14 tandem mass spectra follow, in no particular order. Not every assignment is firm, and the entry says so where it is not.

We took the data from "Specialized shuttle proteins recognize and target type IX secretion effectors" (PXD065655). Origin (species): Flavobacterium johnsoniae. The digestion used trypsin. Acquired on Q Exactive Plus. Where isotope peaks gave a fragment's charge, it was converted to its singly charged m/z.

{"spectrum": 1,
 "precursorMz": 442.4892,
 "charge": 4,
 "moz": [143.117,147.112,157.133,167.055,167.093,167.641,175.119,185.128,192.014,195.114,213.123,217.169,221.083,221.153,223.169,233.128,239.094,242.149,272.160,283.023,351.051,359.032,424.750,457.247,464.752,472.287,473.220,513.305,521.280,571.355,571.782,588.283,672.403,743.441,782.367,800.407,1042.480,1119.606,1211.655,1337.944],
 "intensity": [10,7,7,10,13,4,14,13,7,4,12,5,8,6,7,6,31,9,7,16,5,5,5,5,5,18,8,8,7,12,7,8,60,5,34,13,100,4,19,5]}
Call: IQISALVPYH[+57.0215]FHER, probability 0.65
Ion assignments: 1042.480 is y7; 782.367 is y5; 175.119 is y1; 242.149 is b2; 588.283 is y4; 473.220 is y6^2+; 513.305 is b5; 272.160 is ISA internal

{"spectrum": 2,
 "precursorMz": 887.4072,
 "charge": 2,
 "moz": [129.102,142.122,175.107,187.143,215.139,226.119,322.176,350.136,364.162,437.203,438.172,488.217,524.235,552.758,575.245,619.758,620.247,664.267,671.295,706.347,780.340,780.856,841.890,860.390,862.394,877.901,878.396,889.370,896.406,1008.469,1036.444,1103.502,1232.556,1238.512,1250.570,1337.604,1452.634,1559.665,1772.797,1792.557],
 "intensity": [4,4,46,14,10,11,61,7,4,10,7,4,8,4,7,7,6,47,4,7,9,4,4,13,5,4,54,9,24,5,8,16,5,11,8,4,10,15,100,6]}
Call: unidentified

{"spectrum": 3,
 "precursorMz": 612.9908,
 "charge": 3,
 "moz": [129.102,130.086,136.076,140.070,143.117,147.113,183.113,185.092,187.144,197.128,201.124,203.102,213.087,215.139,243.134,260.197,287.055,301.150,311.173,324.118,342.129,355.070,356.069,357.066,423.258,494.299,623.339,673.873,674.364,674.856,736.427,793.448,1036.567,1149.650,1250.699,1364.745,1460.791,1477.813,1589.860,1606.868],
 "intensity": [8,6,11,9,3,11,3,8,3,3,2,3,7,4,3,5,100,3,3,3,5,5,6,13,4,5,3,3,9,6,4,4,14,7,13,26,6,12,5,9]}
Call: ETELNTLD[+57.0215]KLEAYIK, probability 0.60; alternatively ETELNTLDK[+57.0215]LEAYIK, probability 0.10
Ion assignments (first sequence): 1364.745 is y11; 1036.567 is y8; 1250.699 is y10; 1477.813 is y12; 147.113 is y1; 136.076 is imm. Y; 1606.868 is y13; 674.364 is y11-NH3^2+; 129.102 is y1-H2O; 213.087 is b2-H2O; 1149.650 is y9; 1460.791 is y12-NH3; 130.086 is y1-NH3; 260.197 is y2; 342.129 is b3-H2O; 494.299 is y4; 423.258 is y3; 215.139 is TL internal; 736.427 is y6; 203.102 is a2; 673.873 is y11-H2O^2+; 243.134 is EL internal; 197.128 is TL-H2O internal; 301.150 is D[+57.0215]K internal; 187.144 is TL-CO internal; 623.339 is y5

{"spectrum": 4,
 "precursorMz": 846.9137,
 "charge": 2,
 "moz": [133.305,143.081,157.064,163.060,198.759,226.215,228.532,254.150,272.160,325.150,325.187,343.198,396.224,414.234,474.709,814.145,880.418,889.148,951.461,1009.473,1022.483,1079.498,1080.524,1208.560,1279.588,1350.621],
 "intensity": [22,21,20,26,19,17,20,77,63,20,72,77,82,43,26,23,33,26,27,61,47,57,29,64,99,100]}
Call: ASLAAAE[+57.0215]AANNQDYVK, probability 0.40
Ion assignments: 1350.621 is y12; 1279.588 is y11; 396.224 is b5-H2O; 254.150 is b3-H2O; 343.198 is b4; 325.187 is b4-H2O; 1208.560 is y10; 272.160 is b3; 1022.483 is y9; 414.234 is b5; 880.418 is y7; 951.461 is y8; 143.081 is AA internal

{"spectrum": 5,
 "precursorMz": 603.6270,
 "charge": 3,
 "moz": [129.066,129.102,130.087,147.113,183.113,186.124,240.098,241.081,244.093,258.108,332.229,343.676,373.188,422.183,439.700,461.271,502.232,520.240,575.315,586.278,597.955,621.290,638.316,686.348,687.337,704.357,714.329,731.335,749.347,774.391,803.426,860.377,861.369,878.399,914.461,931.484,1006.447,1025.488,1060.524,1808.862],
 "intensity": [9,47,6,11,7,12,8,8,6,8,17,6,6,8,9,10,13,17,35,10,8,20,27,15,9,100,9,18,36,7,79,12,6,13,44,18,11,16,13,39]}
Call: [+27.9949]-SFKETQEQVENEGKK, probability 0.90
Species: Flavobacterium johnsoniae
Ion assignments: 704.357 is y6; 803.426 is y7; 129.102 is y1-H2O; 914.461 is y8-NH3; 1808.862 is precursor; 749.347 is b6; 575.315 is y5; 621.290 is b5; 731.335 is b6-H2O; 931.484 is y8; 332.229 is y3; 520.240 is b4; 686.348 is y6-H2O; 502.232 is b4-H2O; 1060.524 is y9; 860.377 is b7-H2O; 186.124 is GK internal; 147.113 is y1; 1006.447 is b8; 586.278 is y10-NH3^2+; 461.271 is y4; 439.700 is b7^2+; 687.337 is y6-NH3; 240.098 is QE-H2O internal; 258.108 is QE internal; 597.955 is precursor-NH3^3+; 373.188 is b3-H2O; 130.087 is y1-NH3; 343.676 is y6-H2O^2+; 244.093 is EN internal; 861.369 is b7-NH3

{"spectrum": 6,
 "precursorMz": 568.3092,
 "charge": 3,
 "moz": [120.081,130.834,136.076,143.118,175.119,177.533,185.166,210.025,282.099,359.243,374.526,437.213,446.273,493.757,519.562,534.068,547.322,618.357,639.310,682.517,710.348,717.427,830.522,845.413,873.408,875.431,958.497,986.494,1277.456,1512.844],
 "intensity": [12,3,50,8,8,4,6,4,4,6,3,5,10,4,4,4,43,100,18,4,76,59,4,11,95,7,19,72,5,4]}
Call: [+27.9949]-RPELDAYLVATSIAR, probability 0.70
Ion assignments: 618.357 is y6; 873.408 is b7; 710.348 is b6; 986.494 is b8; 717.427 is y7; 136.076 is imm. Y; 547.322 is y5; 958.497 is a8; 639.310 is b5; 845.413 is a7; 446.273 is y4; 175.119 is y1; 359.243 is y3; 437.213 is b7^2+; 830.522 is y8; 493.757 is b8^2+

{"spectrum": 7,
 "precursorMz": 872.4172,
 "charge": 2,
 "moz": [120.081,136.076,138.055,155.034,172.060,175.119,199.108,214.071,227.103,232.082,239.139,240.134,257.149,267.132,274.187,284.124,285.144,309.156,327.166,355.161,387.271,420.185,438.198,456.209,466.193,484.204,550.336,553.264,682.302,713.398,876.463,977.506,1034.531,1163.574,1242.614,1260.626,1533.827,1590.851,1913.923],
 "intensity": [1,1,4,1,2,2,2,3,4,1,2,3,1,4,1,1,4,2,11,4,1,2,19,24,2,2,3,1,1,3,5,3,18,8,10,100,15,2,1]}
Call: ESN[-17.0265]GLPEGTYYYIVR, probability 0.70
Ion assignments: 1260.626 is y10; 456.209 is a5; 1034.531 is y8; 1242.614 is y10-H2O; 1163.574 is y9; 876.463 is y6; 227.103 is PE internal; 355.161 is SN[-17.0265]GL internal; 977.506 is y7; 550.336 is y4; 713.398 is y5; 175.119 is y1; 199.108 is PE-CO internal; 466.193 is b5-H2O; 484.204 is b5; 284.124 is PEG internal; 387.271 is y3; 136.076 is imm. Y; 274.187 is y2

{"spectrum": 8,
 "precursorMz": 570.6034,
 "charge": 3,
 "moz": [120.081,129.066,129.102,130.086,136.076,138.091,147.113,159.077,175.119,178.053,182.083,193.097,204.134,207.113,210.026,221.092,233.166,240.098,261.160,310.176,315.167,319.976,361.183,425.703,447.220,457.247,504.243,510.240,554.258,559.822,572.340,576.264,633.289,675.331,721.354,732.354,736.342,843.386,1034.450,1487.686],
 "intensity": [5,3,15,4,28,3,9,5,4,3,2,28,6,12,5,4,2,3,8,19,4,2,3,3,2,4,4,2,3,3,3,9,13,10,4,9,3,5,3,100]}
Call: SFKETQEQVE[+57.0215]NEGK, probability 0.50; alternatively SFKETQEQVENE[+57.0215]GK, probability 0.20
Ion assignments (first sequence): 129.102 is y1-H2O; 633.289 is y5; 207.113 is a2; 732.354 is y6; 147.113 is y1; 576.264 is b5-NH3; 204.134 is y2; 843.386 is y7-NH3; 120.081 is imm. F; 315.167 is y3-H2O; 721.354 is b6; 130.086 is y1-NH3; 425.703 is b7^2+; 361.183 is b6^2+; 447.220 is y4

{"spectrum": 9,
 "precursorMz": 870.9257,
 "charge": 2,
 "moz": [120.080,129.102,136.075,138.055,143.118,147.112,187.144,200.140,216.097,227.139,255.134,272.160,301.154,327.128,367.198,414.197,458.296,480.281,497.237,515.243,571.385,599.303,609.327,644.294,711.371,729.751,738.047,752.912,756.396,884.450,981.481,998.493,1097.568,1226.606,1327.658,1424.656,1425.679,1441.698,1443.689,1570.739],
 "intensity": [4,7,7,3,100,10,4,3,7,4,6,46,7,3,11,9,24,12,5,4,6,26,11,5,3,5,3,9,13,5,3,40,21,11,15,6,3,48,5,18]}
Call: [+57.0215]-LENTEVNQFELGYK, probability 0.55; alternatively LE[+57.0215]NTEVNQFELGYK, probability 0.25
Ion assignments (first sequence): 143.118 is a1; 1441.698 is y12; 272.160 is a2; 998.493 is y8; 1097.568 is y9; 1570.739 is y13; 1327.658 is y11; 756.396 is y6; 480.281 is y4; 1226.606 is y10; 609.327 is y5; 367.198 is y3; 147.112 is y1; 414.197 is b3; 216.097 is NT internal; 129.102 is y1-H2O; 136.075 is imm. Y; 1424.656 is y12-NH3; 884.450 is y7; 644.294 is b5; 497.237 is b4-H2O; 515.243 is b4; 120.080 is imm. F; 981.481 is y8-NH3

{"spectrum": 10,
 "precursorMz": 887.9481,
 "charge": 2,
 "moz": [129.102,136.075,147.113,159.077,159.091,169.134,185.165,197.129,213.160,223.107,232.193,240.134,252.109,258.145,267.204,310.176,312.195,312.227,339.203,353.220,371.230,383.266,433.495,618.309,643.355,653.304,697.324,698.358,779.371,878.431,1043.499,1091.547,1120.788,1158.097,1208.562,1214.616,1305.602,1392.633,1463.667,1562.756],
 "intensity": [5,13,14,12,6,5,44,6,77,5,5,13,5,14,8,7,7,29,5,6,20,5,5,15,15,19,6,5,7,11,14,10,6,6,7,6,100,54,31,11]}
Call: VLVASPSYD[+57.0215]EAYLYK, probability 0.30; alternatively VLVASPSYDE[+57.0215]AYLYK, probability 0.25
Ion assignments (first sequence): 1305.602 is y10; 213.160 is b2; 1392.633 is y11; 185.165 is a2; 1463.667 is y12; 312.227 is b3; 371.230 is LVAS internal; 653.304 is y10^2+; 147.113 is y1; 258.145 is VAS internal; 240.134 is VAS-H2O internal; 136.075 is imm. Y; 159.077 is AS internal; 1562.756 is y13; 1208.562 is y9; 310.176 is y2; 129.102 is y1-H2O; 383.266 is b4

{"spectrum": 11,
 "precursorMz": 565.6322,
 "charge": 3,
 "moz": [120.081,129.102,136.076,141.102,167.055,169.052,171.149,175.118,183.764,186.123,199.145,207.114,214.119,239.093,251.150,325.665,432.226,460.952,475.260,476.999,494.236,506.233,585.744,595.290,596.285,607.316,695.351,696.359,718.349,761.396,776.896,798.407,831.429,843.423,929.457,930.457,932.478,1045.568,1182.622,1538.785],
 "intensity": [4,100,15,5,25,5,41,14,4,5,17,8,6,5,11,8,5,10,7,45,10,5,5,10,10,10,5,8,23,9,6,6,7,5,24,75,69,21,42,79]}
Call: [+57.0215]-VGEGIHLTLNENSVR, probability 0.30; alternatively VGE[+57.0215]GIHLTLNENSVR, probability 0.25; alternatively VGEGIH[+57.0215]LTLNENSVR, probability 0.10
Ion assignments (first sequence): 129.102 is a1; 1538.785 is y14; 932.478 is y8; 1182.622 is y10; 718.349 is y6; 1045.568 is y9; 175.118 is y1; 251.150 is IH internal; 325.665 is b6^2+; 475.260 is y4; 831.429 is y7; 214.119 is b2; 186.123 is a2

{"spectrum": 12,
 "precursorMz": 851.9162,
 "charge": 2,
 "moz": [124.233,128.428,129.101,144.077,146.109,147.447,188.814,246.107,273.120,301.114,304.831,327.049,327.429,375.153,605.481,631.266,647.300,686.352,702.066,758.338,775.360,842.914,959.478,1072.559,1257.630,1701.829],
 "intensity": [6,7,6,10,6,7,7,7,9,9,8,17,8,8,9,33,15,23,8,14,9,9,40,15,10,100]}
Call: [+57.0215]-TSEANAIAIQGENEAK, probability 0.35
Ion assignments: 959.478 is y9; 631.266 is b6; 1072.559 is y10; 647.300 is y6; 758.338 is y7-NH3; 1257.630 is y12; 775.360 is y7; 842.914 is precursor-H2O^2+; 301.114 is GEN internal; 375.153 is b3; 246.107 is b2; 129.101 is y1-H2O

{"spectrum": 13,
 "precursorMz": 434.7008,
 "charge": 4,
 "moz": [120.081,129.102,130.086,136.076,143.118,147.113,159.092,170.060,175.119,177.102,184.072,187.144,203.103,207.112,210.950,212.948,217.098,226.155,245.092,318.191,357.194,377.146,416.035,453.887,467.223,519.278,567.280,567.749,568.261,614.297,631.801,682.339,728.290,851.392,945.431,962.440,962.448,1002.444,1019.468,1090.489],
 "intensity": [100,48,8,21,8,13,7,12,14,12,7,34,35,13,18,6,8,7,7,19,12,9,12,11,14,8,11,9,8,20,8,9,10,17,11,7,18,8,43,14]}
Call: FNDPKDPNH[+57.0215]FYER, probability 0.60; alternatively FNDPKD[+57.0215]PNHFYER, probability 0.10
Ion assignments (first sequence): 120.081 is imm. F; 1019.468 is y7; 136.076 is imm. Y; 614.297 is y4; 175.119 is y1; 467.223 is y3; 453.887 is y10^3+; 567.749 is y8^2+; 377.146 is b3; 1002.444 is y7-NH3; 631.801 is y9^2+; 226.155 is PK internal; 245.092 is b2-NH3

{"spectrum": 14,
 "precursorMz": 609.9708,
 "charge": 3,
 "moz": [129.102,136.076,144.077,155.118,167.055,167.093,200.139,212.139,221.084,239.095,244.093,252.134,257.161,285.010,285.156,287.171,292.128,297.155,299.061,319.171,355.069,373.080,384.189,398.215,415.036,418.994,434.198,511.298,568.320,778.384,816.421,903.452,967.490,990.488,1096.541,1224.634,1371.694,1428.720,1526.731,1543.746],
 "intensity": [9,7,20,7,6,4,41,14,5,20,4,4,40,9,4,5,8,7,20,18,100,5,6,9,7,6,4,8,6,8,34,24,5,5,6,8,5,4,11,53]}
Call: SPSSKTFAPPEEEKHR as its M+1 isotope, probability 0.30; alternatively ISAQNDTIFFDKDWK, probability 0.10
Ion assignments (first sequence): 903.452 is b9; 778.384 is y13^2+; 285.156 is y4^2+